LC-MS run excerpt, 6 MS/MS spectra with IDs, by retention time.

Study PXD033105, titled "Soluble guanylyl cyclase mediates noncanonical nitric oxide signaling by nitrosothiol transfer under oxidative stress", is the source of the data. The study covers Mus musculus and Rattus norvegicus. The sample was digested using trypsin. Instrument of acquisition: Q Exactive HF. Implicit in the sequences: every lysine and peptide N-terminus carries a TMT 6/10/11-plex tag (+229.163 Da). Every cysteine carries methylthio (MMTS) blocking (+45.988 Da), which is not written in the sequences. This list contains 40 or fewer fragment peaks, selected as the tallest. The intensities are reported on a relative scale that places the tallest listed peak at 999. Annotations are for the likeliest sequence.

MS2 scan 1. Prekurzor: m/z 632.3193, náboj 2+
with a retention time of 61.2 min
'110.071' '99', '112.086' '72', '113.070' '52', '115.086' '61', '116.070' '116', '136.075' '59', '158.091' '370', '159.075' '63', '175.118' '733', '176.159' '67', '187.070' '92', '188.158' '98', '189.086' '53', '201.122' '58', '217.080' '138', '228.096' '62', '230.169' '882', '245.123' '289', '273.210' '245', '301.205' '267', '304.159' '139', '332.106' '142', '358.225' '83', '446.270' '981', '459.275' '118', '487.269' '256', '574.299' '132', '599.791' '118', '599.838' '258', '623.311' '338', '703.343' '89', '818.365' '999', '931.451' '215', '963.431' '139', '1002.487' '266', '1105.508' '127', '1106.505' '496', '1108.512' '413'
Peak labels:
* 112.09 = imm R-NH3
* 158.09 = y1-NH3
* 159.08 = AS internal
* 175.12 = y1
* 187.07 = GE internal
* 189.09 = ES-CO internal
* 217.08 = ES internal
* 230.17 = cleaved tag
* 245.12 = y2-NH3
* 273.21 = a1
* 301.21 = b1
* 332.11 = SED internal
* 358.23 = b2
* 446.27 = y4
* 459.28 = a3
* 487.27 = b3
* 574.30 = b4
* 623.31 = precursor-H2O 2+
* 703.34 = b5
* 818.37 = b6
* 931.45 = b7
* 963.43 = y9
* 1002.49 = b8
Sequences that fit: {"AGESEDLASR": 0.99}

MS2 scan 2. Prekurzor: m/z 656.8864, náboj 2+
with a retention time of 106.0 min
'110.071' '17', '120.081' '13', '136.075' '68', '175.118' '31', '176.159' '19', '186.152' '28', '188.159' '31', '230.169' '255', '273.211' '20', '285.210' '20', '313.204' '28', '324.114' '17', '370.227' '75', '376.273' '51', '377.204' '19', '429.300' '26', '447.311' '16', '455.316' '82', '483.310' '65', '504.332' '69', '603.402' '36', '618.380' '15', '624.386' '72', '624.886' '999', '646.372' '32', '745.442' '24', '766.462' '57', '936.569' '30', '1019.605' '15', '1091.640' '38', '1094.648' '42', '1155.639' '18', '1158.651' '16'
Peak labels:
* 136.08 = imm Y
* 230.17 = cleaved tag
* 370.23 = b2-CH4SO
* 376.27 = y1
* 377.20 = b1
* 429.30 = y2-H2O
* 447.31 = y2
* 483.31 = b3-CH4SO
* 504.33 = y3
* 603.40 = y4
* 624.89 = precursor-CH4SO 2+
* 646.37 = b4-CH4SO
* 745.44 = b5-CH4SO
* 766.46 = y5
* 936.57 = y7
Sequences that fit: {"M[Oxidation]GIYVGAK": 0.90}

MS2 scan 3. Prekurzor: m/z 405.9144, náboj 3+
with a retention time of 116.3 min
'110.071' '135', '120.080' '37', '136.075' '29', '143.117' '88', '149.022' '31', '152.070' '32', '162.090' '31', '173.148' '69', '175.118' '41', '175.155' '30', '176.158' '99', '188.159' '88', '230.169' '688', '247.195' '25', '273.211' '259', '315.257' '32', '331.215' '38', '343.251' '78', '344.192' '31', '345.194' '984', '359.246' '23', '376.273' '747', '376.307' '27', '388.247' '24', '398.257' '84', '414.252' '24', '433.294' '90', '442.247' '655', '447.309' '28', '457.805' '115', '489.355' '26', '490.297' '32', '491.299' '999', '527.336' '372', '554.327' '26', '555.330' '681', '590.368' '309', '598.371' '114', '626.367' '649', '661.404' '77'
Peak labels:
* 230.17 = cleaved tag
* 345.19 = b1
* 359.25 = y1-NH3
* 376.27 = y1
* 414.25 = a2
* 442.25 = b2
* 491.30 = y2
* 527.34 = a3
* 555.33 = b3
* 590.37 = y3
* 598.37 = a4
* 626.37 = b4
* 661.40 = y4
Sequences that fit: {"DPLAVDK": 0.99}

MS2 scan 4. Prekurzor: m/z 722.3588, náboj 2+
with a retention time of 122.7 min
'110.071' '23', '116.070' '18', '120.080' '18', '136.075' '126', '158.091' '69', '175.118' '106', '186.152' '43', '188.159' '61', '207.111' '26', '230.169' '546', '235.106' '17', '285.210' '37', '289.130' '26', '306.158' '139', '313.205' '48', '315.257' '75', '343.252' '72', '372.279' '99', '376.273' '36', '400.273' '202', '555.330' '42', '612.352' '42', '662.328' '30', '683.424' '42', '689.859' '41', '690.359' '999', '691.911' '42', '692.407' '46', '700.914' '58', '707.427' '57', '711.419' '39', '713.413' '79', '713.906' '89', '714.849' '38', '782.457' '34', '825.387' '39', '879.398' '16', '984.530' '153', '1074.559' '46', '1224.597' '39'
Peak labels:
* 136.08 = imm Y
* 158.09 = y1-NH3
* 175.12 = y1
* 230.17 = cleaved tag
* 289.13 = y2-NH3
* 306.16 = y2
* 555.33 = b3-CH4SO
* 612.35 = b4-CH4SO
* 690.36 = precursor-CH4SO 2+
* 711.42 = b5-CH4SO
* 782.46 = b6-CH4SO
* 825.39 = y7
* 1074.56 = b8-CH4SO
Sequences that fit: {"M[Oxidation]IEGVAYEMR": 0.90}

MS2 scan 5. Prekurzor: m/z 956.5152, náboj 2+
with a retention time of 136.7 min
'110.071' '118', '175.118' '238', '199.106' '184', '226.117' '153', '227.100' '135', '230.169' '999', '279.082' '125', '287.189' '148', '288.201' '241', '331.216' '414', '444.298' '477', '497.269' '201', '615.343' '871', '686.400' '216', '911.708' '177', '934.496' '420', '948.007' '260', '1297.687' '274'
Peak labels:
* 175.12 = y1
* 199.11 = TP internal
* 226.12 = PQ internal
* 227.10 = PE internal
* 230.17 = cleaved tag
* 288.20 = y2
* 331.22 = b1
* 444.30 = b2
* 497.27 = y4-NH3
* 615.34 = y5
* 686.40 = b4
* 948.01 = precursor-NH3 2+
* 1297.69 = b10
Sequences that fit: {"TLNQLGTPQDTPELR": 0.90}

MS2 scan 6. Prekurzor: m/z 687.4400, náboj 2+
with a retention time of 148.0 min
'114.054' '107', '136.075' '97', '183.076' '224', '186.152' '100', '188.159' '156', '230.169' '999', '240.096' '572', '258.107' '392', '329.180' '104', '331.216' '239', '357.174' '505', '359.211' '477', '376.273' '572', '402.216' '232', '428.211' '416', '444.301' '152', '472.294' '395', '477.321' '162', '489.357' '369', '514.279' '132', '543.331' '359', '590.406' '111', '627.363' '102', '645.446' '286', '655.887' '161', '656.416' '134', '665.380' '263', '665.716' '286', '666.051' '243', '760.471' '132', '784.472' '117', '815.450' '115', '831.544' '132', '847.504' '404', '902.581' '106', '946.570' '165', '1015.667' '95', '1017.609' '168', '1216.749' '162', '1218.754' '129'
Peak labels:
* 230.17 = cleaved tag
* 331.22 = a1
* 359.21 = b1
* 376.27 = y1
* 444.30 = a2
* 472.29 = b2
* 477.32 = y2
* 543.33 = b3
* 590.41 = y3
* 656.42 = b4
* 784.47 = b5
* 831.54 = y5
* 902.58 = y6
* 1015.67 = y7
Sequences that fit: {"ELALQITK": 0.99}